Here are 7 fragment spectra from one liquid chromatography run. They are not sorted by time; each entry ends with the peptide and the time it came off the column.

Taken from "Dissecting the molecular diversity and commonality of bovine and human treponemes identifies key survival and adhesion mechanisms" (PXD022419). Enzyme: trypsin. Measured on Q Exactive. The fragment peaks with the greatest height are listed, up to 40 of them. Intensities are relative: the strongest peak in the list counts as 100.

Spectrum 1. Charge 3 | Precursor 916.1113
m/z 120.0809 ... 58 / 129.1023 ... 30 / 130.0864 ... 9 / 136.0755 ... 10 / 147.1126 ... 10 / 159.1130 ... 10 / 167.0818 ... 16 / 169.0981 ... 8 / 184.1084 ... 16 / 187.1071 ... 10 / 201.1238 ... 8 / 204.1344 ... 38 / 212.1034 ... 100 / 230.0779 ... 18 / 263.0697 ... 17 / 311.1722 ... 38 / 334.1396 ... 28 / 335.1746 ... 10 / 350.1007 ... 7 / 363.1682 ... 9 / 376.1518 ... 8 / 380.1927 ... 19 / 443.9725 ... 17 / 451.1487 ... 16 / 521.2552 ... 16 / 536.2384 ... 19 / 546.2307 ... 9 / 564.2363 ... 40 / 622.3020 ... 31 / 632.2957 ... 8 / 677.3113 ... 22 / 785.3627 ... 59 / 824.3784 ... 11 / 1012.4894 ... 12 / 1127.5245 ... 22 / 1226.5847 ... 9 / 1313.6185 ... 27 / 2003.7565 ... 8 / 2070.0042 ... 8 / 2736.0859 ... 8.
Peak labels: {"120.0809": "imm(F)", "129.1023": "y1-H2O", "130.0864": "y1-NH3", "136.0755": "imm(Y)", "147.1126": "y1", "184.1084": "PN-CO internal", "187.1071": "y2-NH3", "204.1344": "y2", "212.1034": "PN internal", "230.0779": "DN internal", "263.0697": "DM[Oxidation] internal", "311.1722": "PNV internal", "334.1396": "FAD internal", "350.1007": "SDM[Oxidation] internal", "376.1518": "DM[Oxidation]L internal", "451.1487": "b4", "521.2552": "y5", "536.2384": "a5", "546.2307": "b5-H2O", "564.2363": "b5", "622.3020": "y6", "677.3113": "b6", "785.3627": "y7", "824.3784": "b7", "1012.4894": "y9", "1127.5245": "y10", "1226.5847": "y11", "1313.6185": "y12", "2070.0042": "y19"}
Rank 1: TSDM[Oxidation]LIFADIPNVSVDNIYTTTDGK
Conf.: near certain
Recorded at 74.7 min

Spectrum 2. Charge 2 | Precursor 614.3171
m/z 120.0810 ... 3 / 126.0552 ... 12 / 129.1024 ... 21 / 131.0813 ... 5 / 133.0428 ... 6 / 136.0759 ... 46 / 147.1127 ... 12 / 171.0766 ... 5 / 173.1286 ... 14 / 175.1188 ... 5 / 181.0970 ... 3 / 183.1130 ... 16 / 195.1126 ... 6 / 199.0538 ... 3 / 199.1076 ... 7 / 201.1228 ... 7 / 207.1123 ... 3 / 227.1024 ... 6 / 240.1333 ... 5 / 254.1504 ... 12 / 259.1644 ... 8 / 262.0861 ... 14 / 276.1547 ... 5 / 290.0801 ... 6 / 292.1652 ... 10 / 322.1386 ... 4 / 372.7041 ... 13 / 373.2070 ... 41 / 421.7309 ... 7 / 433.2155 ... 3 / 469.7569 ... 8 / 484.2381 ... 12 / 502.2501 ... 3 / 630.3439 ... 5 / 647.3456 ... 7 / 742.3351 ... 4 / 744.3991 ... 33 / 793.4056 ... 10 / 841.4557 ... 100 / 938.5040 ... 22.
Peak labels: {"129.1024": "y1-H2O", "136.0759": "imm(Y)", "147.1127": "y1", "173.1286": "a2", "183.1130": "b2-H2O", "201.1228": "b2", "254.1504": "b3-H2O", "276.1547": "y2", "322.1386": "SAY internal", "373.2070": "y3", "484.2381": "y4-H2O", "502.2501": "y4", "630.3439": "y5", "793.4056": "y6"}
Rank 1: LSAYYKEPEK
Conf.: near certain
Recorded at 25.9 min

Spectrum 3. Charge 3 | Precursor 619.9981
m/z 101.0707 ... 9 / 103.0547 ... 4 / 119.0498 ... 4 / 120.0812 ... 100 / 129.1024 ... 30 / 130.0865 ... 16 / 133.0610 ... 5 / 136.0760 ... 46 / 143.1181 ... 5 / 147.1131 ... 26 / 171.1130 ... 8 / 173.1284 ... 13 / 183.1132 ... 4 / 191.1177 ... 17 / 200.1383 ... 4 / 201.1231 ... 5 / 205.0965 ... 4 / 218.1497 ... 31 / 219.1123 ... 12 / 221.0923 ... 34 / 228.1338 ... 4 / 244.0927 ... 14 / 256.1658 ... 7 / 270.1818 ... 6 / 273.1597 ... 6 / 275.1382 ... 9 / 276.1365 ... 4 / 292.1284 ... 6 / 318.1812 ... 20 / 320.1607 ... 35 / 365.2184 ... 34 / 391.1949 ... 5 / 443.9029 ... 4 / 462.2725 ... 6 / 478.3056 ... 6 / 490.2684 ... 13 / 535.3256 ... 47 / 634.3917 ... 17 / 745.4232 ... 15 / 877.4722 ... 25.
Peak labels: {"101.0707": "imm(Q)", "120.0812": "imm(F)", "129.1024": "y1-H2O", "130.0865": "y1-NH3", "136.0760": "imm(Y)", "143.1181": "VA-CO internal", "147.1131": "y1", "171.1130": "VA internal", "183.1132": "y3²⁺", "191.1177": "AF-CO internal", "200.1383": "y2-H2O", "201.1231": "y2-NH3", "205.0965": "FG internal", "218.1497": "y2", "219.1123": "AF internal", "221.0923": "b2", "228.1338": "QV internal", "244.0927": "DQ internal", "256.1658": "GVV internal", "270.1818": "VVA internal", "276.1365": "AFG internal", "292.1284": "FGS internal", "318.1812": "VAF internal", "320.1607": "b3", "365.2184": "y3", "462.2725": "a5", "478.3056": "y4", "490.2684": "b5", "535.3256": "y5", "634.3917": "y6", "745.4232": "y7-NH3", "877.4722": "y8"}
Rank 1: YGVVAFGSSLDQVGLFAK
Conf.: near certain
Recorded at 71.9 min

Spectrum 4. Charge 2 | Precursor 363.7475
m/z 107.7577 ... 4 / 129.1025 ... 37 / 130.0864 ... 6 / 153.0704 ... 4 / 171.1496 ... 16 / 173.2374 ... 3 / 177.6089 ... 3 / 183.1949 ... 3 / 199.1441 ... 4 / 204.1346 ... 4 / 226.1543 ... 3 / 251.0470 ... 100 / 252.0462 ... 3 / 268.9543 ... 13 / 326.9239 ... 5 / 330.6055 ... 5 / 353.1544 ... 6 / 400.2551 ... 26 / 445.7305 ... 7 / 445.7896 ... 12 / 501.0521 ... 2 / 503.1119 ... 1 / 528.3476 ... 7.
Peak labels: {"129.1025": "y1-H2O", "130.0864": "y1-NH3", "171.1496": "a2", "199.1441": "b2", "204.1346": "y2", "400.2551": "y4", "528.3476": "y5"}
Rank 1: VVKPVGK
Conf.: near certain
Recorded at 14.2 min

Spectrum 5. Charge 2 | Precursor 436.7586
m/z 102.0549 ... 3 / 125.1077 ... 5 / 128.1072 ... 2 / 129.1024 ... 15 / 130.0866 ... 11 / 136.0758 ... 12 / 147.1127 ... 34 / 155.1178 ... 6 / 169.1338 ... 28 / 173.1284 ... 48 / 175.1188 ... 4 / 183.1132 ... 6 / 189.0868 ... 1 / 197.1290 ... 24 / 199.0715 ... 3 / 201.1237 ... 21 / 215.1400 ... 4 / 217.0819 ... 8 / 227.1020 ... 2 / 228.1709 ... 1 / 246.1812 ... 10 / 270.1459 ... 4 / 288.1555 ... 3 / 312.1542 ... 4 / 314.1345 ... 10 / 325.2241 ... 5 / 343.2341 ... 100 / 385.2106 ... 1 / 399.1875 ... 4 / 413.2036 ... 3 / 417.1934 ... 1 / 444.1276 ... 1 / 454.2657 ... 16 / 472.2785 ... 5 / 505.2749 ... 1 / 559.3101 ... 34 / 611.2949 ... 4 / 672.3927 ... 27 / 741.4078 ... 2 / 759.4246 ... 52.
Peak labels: {"102.0549": "imm(E)", "129.1024": "y1-H2O", "130.0866": "y1-NH3", "147.1127": "y1", "169.1338": "PV-CO internal", "173.1284": "a2", "183.1132": "b2-H2O", "189.0868": "SE-CO internal", "197.1290": "PV internal", "199.0715": "SE-H2O internal", "201.1237": "b2", "217.0819": "SE internal", "227.1020": "EP internal", "228.1709": "y2-H2O", "246.1812": "y2", "270.1459": "SIS-H2O internal", "288.1555": "SIS internal", "314.1345": "SEP internal", "325.2241": "y3-H2O", "343.2341": "y3", "413.2036": "SEPV internal", "454.2657": "y4-H2O", "472.2785": "y4", "559.3101": "y5", "672.3927": "y6", "741.4078": "y7-H2O", "759.4246": "y7"}
Rank 1: LSISEPVK
Conf.: near certain
Recorded at 35.0 min

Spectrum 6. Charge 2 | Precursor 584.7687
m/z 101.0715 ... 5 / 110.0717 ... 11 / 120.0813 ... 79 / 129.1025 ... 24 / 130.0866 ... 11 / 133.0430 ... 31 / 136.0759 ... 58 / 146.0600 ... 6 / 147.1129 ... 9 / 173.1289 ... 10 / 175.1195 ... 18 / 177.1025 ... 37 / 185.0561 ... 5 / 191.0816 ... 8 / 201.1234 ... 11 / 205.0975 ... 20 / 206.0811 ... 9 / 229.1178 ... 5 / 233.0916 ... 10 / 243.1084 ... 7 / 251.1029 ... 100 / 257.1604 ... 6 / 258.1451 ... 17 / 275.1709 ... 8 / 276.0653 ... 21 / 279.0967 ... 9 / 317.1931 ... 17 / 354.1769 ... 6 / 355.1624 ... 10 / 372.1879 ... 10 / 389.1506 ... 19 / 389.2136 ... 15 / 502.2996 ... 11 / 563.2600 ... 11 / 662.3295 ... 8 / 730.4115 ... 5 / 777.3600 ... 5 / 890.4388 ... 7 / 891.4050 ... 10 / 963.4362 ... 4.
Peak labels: {"101.0715": "imm(Q)", "129.1025": "y1-H2O", "130.0866": "y1-NH3", "133.0430": "imm(C(cam))", "136.0759": "imm(Y)", "147.1129": "y1", "251.1029": "a2", "257.1604": "y2-H2O", "258.1451": "y2-NH3", "275.1709": "y2", "279.0967": "b2", "372.1879": "y3-NH3", "389.1506": "C[Carbamidomethyl]DL internal", "389.2136": "y3", "502.2996": "y4", "730.4115": "y6", "890.4388": "y7"}
Rank 1: DYC[Carbamidomethyl]DLLNQK
Conf.: near certain
Likely also present: GFANDVMDAAR [z=2] - y1 175.1195, b2 205.0975, y3 317.1931, y5 563.2600, y6 662.3295, y7 777.3600
Recorded at 47.5 min

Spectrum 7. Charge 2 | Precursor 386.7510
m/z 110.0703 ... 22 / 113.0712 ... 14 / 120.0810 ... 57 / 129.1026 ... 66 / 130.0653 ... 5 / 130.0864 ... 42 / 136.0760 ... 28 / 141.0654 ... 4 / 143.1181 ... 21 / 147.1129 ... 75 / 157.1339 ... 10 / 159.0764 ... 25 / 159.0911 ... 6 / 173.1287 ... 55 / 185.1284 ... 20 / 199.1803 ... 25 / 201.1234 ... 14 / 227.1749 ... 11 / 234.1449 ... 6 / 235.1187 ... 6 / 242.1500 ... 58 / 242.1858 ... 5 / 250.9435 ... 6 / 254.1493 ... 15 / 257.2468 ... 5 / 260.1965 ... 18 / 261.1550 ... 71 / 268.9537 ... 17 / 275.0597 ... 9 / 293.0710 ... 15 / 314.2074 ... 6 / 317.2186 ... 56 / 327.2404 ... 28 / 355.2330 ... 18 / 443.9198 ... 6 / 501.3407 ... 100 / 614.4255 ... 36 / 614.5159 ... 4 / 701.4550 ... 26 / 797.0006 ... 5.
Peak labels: {"129.1026": "y1-H2O", "130.0864": "y1-NH3", "141.0654": "b2-H2O", "147.1129": "y1", "159.0764": "b2", "242.1500": "LAG internal", "242.1858": "y2-H2O", "254.1493": "b3-H2O", "260.1965": "y2", "314.2074": "SIL internal", "317.2186": "y3", "355.2330": "ILAG internal", "501.3407": "y5", "614.4255": "y6", "701.4550": "y7"}
Rank 1: ASILAGLK
Conf.: near certain
Recorded at 43.8 min